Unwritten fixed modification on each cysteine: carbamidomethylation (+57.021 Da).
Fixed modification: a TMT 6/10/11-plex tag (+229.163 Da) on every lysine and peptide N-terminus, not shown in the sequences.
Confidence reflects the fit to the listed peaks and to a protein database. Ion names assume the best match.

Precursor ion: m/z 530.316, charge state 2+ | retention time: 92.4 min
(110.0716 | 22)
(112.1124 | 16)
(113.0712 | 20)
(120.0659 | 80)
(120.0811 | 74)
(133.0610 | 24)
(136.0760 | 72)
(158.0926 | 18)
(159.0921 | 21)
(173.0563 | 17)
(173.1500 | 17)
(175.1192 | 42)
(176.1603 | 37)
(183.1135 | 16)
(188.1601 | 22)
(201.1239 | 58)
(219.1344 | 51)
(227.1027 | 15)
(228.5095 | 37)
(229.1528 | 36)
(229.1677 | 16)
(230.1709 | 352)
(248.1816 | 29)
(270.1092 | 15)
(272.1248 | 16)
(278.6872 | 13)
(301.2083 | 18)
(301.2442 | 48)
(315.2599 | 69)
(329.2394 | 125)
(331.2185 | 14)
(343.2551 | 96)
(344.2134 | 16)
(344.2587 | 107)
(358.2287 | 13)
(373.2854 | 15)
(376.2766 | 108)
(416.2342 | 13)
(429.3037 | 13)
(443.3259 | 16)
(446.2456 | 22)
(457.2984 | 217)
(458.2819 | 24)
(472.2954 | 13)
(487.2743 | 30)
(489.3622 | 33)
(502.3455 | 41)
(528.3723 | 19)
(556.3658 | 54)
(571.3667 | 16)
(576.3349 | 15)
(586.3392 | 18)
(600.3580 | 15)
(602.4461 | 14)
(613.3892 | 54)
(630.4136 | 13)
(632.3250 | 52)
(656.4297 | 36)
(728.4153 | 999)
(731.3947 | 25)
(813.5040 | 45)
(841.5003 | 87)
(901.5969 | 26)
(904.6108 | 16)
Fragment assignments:
- y1 +T, 120.0659
- y2 +V, 219.1344
- y7, 731.3947
- b1 +V, 329.2394
- b2 +Q, 457.2984
- b3 +V, 556.3658
- b4 +G, 613.3892
- b5 +D, 728.4153
- b6 +I, 841.5003
- y2-H2O, 201.1239
- a1, 301.2442
- a2, 429.3037
- a3, 528.3723
- a6, 813.5040
- int. GD, 173.0563
- int. VGD, 272.1248
- intact tag, 230.1709
Interpretation: VQVGDIVT
How sure: 0.99
Elemental formula: C44[13C]4H83N10[15N]O15 | Theoretical neutral mass: 1058.6175 Da | Share of listed intensity explained: 61% | Cleavages seen: 7 of 7 | Source protein: Small ribosomal subunit protein uS17A (RPS11A, P0CX47) | Protein positions: 117-124 | Cleavage: one end was not made by the enzyme | Residues whose order the peaks leave open: none

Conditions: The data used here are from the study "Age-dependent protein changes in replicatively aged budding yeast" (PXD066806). The analysed material came from Saccharomyces cerevisiae. Nuclei isolated with a kit, bead-beaten in urea buffer, reduced, alkylated, methanol/chloroform precipitated, trypsin digested, C18 desalted, TMT labelled and pooled; nano C18 LC, 2 h gradient, Q Exactive HF-X, HCD MS2. Proteins were proteolysed with trypsin.